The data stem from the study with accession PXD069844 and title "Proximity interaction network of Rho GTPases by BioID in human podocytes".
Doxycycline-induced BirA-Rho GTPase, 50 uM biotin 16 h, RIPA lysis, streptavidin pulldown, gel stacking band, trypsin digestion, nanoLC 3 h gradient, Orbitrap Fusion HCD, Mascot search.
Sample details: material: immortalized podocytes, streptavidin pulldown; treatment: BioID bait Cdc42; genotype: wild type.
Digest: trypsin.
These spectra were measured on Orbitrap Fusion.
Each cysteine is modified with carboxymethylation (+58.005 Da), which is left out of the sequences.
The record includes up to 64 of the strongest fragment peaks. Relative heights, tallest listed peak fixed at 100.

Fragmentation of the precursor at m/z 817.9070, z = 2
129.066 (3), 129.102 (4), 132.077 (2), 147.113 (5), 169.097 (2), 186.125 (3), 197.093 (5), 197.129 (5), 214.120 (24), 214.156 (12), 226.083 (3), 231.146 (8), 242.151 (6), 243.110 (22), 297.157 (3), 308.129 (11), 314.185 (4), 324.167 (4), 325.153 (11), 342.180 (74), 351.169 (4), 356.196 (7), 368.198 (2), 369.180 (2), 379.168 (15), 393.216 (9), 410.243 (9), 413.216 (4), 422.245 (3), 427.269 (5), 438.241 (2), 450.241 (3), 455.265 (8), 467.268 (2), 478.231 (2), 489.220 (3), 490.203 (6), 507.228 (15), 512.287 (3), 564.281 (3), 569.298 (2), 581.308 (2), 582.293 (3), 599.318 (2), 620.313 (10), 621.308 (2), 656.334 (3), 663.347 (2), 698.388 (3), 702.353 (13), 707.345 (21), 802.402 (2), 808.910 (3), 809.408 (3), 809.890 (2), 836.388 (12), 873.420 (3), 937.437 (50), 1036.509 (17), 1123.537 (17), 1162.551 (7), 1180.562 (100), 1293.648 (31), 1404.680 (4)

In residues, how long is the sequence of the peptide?
It has 15 residues.

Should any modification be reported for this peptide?
None.

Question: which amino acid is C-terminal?
Lysine, i.e. K.

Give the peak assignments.
m/z 147.113: y1 +K
m/z 308.129: y2 +C
m/z 379.168: y3 +A
m/z 507.228: y4 +Q
m/z 620.313: y5 +L
m/z 707.345: y6 +S
m/z 836.388: y7 +E
m/z 937.437: y8 +T
m/z 1036.509: y9 +V
m/z 1123.537: y10 +S
m/z 1180.562: y11 +G
m/z 1293.648: y12 +I
m/z 214.120: b2 +VN
m/z 342.180: b3 +Q
m/z 455.265: b4 +I
m/z 512.287: b5 +G
m/z 599.318: b6 +S
m/z 698.388: b7 +V
m/z 129.102: y1-18
m/z 489.220: y4-18
m/z 490.203: y4-17
m/z 1162.551: y11-18
m/z 1404.680: y13-17
m/z 702.353: y13-18^2+
m/z 197.093: b2-17
m/z 324.167: b3-18
m/z 325.153: b3-17
m/z 438.241: b4-17
m/z 581.308: b6-18
m/z 582.293: b6-17
m/z 186.125: a2
m/z 314.185: a3
m/z 427.269: a4
m/z 808.910: p-18^2+
m/z 214.156: internal QI-28
m/z 242.151: internal QI
m/z 243.110: internal NQ
m/z 356.196: internal NQI
m/z 413.216: internal NQIG
m/z 809.408: p-18^2+ isotope

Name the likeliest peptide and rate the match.
VNQIGSVTESLQACK
Confidence: 0.85
Alternative assignments: VNQIGSVTESIQACK [0.10]

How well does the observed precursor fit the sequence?
The calculated m/z is 817.9063, so the error is +0.8 ppm.

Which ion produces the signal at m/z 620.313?
The peak at m/z 620.313 is y5: the last 5 residues (LQACK), charge 1+.

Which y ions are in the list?
y1, y2, y3, y4, y5, y6, y7, y8, y9, y10, y11 and y12.